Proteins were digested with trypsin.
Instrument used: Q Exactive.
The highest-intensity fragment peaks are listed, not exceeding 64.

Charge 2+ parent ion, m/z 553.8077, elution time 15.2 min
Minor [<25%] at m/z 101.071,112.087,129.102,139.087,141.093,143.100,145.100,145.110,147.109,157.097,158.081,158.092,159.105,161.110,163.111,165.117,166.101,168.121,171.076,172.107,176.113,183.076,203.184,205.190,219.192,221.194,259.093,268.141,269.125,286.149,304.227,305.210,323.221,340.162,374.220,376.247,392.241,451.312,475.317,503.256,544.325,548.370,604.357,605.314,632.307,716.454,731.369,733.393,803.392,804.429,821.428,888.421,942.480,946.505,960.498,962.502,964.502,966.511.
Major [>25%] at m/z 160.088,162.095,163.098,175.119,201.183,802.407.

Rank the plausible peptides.
[+304.2054]-ADLEAQR (0.95)

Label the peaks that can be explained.
* 175.119 = y1
* 374.220 = y3
* 503.256 = y4
* 731.369 = y6
* 376.247 = b1
* 604.357 = b3
* 733.393 = b4
* 804.429 = b5
* 158.092 = y1-NH3
* 286.149 = y2-NH3
* 101.071 = Q immonium
* 112.087 = R-NH3 immonium
* 305.210 = tag ion